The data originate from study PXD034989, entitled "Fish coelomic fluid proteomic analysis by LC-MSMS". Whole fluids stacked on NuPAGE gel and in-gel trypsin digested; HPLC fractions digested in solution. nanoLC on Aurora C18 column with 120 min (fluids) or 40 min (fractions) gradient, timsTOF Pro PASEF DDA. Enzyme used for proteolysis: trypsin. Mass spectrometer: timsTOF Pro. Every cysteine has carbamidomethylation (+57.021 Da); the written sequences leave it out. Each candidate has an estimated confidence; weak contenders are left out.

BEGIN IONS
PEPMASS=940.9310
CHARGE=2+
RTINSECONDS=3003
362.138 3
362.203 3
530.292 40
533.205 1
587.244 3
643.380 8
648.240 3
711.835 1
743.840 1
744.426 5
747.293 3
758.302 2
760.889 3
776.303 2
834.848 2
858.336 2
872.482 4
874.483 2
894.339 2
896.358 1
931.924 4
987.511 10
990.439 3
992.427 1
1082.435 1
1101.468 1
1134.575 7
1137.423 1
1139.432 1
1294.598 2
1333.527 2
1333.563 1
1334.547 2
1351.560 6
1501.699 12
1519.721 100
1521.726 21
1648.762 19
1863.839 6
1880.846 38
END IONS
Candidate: TMEPQCFDQTLPASQK
How sure: 0.99
Close rivals: none
Modifications: only the fixed ones; Chemical formula: C79H125N21O28S2; Mass error: +1.6 ppm; Observed mass: 1879.847 Da; Order taken from the database: T1-M2, P12-A13, S14-K16
Ion assignments:
362.203  y3
530.292  y5
643.380  y6
744.426  y7
872.482  y8
987.511  y9
1134.575  y10
1294.598  y11
711.835  y12++
1519.721  y13
1648.762  y14
362.138  b3
587.244  b5
894.339  b7
1137.423  b9
1351.560  b11
1501.699  y13-H2O
1333.563  b11-H2O
1334.547  b11-NH3
931.924  p-H2O++
1880.846  p
648.240  int PQCFD
776.303  int PQCFDQ